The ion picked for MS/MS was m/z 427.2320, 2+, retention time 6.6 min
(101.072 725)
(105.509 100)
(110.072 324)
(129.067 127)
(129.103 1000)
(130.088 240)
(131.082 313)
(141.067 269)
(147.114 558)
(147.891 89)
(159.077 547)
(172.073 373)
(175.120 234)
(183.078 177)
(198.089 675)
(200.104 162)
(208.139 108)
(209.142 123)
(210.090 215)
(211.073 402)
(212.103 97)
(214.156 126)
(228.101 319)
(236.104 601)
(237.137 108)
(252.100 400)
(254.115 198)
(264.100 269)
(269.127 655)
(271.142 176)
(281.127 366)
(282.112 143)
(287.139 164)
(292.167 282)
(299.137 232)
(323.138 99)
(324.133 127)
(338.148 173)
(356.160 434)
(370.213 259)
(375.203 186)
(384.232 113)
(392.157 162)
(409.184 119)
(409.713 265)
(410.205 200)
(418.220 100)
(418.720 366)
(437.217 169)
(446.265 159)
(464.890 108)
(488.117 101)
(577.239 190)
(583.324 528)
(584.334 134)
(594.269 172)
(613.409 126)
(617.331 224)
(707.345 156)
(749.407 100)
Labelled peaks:
| m/z | ion |
|---|---|
| 147.11 | y1 +K |
| 446.27 | y4 +DAL |
| 583.32 | y5 +H |
| 292.17 | y5++ |
| 370.21 | y7++ +GV |
| 172.07 | b2 +NG |
| 271.14 | b3 +V |
| 594.27 | b6 +HDA |
| 707.35 | b7 +L |
| 129.10 | y1-H2O |
| 130.09 | y1-NH3 |
| 254.12 | b3-NH3 |
| 577.24 | b6-NH3 |
| 418.72 | p-NH3++ |
| 324.13 | int. HDA |
| 409.18 | int. GVHD |
| 437.22 | int. HDAL |
| 110.07 | H immonium |
Top hit: NGVHDALK, near certain
PTMs: none | Molecular formula: C36H60N12O12 | Calculated mass: 852.4454 Da | Mass error: +4.8 ppm | Explained intensity: 34% | Cleavages seen: 6 of 7 | Source protein: Large ribosomal subunit protein uL10 (rplJ, A0A4P6HP54) | Position in protein: 64-71 | Residues the ladder does not order: D5-A6

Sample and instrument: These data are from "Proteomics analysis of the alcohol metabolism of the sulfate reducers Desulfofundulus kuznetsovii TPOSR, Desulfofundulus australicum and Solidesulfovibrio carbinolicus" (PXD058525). Recorded for this sample: material: cells; genotype: wild type; treatment: electron donor: ethanol; dose: 20 mM; medium: sulfate basal medium with cobalt and vitamin B12; time: mid-exponential phase. Proteolysis was carried out with trypsin. The mass spectrometer used was Orbitrap Exploris 480, with HCD as the fragmentation method.